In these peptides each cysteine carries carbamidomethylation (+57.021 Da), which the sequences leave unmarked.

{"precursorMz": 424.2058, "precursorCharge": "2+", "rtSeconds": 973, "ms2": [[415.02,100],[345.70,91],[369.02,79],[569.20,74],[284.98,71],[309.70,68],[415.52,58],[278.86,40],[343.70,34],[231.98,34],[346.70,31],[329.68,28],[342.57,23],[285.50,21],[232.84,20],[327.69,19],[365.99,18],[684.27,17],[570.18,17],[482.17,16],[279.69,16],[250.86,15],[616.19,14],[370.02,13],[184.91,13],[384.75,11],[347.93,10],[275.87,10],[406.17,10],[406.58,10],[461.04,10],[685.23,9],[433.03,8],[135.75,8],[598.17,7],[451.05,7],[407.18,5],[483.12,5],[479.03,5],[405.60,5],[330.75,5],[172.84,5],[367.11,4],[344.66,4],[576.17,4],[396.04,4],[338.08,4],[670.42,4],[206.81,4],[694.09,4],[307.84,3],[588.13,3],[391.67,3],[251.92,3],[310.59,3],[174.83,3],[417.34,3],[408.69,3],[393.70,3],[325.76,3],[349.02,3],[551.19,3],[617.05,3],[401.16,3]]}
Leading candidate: YDSIHGR
Estimated confidence: 0.98
PTMs: none
Monoisotopic mass: 846.3984 Da
Explained intensity: 50%
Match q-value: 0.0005
Order not shown by the fragments: G6-R7
Assigned peaks:
231.98: y_2
278.86: b_2
284.98: y_5++
338.08: a_3
342.57: y_6++
365.99: b_3
367.11: b_3 13C
369.02: y_3
370.02: y_3 13C
415.02: precursor-H2O++
461.04: b_4-H2O
479.03: b_4
482.17: y_4
483.12: y_4 13C
551.19: y_5-H2O
569.20: y_5
570.18: y_5 13C
588.13: a_5
598.17: b_5-H2O
616.19: b_5
617.05: b_5 13C
684.27: y_6
685.23: y_6 13C

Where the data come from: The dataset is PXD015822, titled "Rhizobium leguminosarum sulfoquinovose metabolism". Sample organism: Rhizobium cf. leguminosarum. Recorded for this sample: material: whole cell lysate; treatment: sulfoquinovose. The proteins underwent trypsin digestion. Instrument and fragmentation method: LTQ Orbitrap Elite, CID. Fragment masses are of low resolution, good to about 0.5 m/z.